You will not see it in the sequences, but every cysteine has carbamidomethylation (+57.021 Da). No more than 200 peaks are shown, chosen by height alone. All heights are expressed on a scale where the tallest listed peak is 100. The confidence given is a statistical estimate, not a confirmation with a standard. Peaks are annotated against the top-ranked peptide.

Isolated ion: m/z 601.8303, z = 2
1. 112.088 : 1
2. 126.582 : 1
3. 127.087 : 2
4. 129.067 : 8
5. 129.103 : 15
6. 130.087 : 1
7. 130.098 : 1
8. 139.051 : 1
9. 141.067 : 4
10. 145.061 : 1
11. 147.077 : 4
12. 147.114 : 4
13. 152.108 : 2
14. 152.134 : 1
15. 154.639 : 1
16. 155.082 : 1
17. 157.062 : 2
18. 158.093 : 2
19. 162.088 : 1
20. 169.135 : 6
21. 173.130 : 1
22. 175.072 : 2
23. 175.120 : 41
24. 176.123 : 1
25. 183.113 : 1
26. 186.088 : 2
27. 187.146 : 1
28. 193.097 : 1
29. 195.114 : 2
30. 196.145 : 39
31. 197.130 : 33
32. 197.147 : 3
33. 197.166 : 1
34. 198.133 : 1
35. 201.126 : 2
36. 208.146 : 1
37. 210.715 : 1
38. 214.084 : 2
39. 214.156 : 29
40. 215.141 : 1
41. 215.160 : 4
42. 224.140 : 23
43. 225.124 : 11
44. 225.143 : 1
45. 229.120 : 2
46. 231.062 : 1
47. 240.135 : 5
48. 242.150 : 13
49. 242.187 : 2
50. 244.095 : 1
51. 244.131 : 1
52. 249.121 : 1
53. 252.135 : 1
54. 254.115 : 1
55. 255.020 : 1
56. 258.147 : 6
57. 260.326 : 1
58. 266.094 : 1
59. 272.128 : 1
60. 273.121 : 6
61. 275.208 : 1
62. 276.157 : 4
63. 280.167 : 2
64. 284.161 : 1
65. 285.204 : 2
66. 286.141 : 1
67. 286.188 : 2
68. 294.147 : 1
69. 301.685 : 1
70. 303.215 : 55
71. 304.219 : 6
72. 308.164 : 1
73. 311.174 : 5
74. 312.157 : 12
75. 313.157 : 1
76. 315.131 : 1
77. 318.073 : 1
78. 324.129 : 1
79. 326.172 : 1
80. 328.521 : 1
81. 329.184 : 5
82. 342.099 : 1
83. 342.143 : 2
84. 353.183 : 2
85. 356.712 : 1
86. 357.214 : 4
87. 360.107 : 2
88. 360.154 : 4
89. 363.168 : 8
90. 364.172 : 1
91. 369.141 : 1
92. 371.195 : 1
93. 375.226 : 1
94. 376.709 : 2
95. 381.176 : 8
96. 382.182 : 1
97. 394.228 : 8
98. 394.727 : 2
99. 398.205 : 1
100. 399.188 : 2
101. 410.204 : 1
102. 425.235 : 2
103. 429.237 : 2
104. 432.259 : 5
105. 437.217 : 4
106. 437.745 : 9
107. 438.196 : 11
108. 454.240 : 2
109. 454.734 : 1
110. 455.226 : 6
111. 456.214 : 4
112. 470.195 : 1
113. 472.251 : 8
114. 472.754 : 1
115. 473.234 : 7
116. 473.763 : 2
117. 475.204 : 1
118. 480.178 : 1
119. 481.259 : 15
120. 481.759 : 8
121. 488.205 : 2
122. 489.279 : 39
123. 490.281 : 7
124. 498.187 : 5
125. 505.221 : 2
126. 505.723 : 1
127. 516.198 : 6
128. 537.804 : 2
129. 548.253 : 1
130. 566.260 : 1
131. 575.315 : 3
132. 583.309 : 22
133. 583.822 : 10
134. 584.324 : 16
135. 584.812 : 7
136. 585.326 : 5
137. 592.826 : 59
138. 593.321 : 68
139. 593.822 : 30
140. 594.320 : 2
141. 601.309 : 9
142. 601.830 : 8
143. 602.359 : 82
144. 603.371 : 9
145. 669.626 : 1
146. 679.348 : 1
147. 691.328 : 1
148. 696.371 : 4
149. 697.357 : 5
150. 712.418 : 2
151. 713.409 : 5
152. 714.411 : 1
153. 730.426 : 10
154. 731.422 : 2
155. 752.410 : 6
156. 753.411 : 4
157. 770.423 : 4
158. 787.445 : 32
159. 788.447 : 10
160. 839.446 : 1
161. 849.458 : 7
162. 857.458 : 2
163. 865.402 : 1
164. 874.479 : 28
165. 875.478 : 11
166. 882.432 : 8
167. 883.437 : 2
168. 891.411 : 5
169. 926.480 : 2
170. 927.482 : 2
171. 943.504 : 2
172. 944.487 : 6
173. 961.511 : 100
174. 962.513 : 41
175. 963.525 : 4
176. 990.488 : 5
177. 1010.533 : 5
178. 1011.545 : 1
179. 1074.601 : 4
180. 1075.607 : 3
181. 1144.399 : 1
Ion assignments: 175.120 y(1) +R, 303.215 y(2) +K, 432.259 y(3) +E, 489.279 y(4) +G, 301.685 y(5)++ +L, 730.426 y(6) +Q, 787.445 y(7) +G, 394.228 y(7)++, 874.479 y(8) +S, 437.745 y(8)++, 961.511 y(9) +S, 481.259 y(9)++, 1074.601 y(10) +L, 537.804 y(10)++, 242.150 b(2) +QL, 329.184 b(3) +S, 473.234 b(5) +SG, 158.093 y(1)-NH3, 285.204 y(2)-H2O, 286.188 y(2)-NH3, 472.251 y(4)-NH3, 712.418 y(6)-H2O, 356.712 y(6)-H2O++, 770.423 y(7)-NH3, 857.458 y(8)-NH3, 943.504 y(9)-H2O, 944.487 y(9)-NH3, 224.140 b(2)-H2O, 225.124 b(2)-NH3, 311.174 b(3)-H2O, 312.157 b(3)-NH3, 398.205 b(4)-H2O, 399.188 b(4)-NH3, 455.226 b(5)-H2O, 456.214 b(5)-NH3, 696.371 b(7)-H2O, 697.357 b(7)-NH3, 882.432 b(9)-H2O, 1010.533 b(10)-H2O, 214.156 a(2), 592.826 prec-H2O++, 593.321 prec-NH3++, 601.830 prec++, 145.061 int. SG, 147.077 int. SS-CO, 157.062 int. SS-H2O, 173.130 int. LS-CO, 175.072 int. SS, 183.113 int. LS-H2O, 186.088 int. GQ, 201.126 int. LS, 240.135 int. EK-H2O, 258.147 int. EK, 273.121 int. SGQ, 360.154 int. SSGQ, 112.088 immonium R-NH3, 176.123 y(1) isotope, 215.160 a(2) isotope, 225.143 b(2)-H2O isotope, 304.219 y(2) isotope, 313.157 b(3)-NH3 isotope, 394.727 y(7)++ isotope, 481.759 y(9)++ isotope, 490.281 y(4) isotope, 593.822 prec-NH3++ isotope, 594.320 prec-NH3++ 2nd isotope, 788.447 y(7) isotope, 875.478 y(8) isotope, 883.437 b(9)-H2O isotope, 962.513 y(9) isotope, 1011.545 b(10)-H2O isotope, 1075.607 y(10) isotope
ID: QLSSGQLGEKR (confidence 99%)
Monoisotopic mass: 1201.6415 Da | Share of listed intensity explained: 64% | Backbone bonds with an ion: 10 of 10 | Protein: Inhibitory synaptic factor 2A (INSYN2A, Q6ZSG2) | Protein positions: 63-73 | Species: Homo sapiens | Order taken from the database: none

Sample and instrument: Sample: Homo sapiens. The spectra were recorded with HCD fragmentation.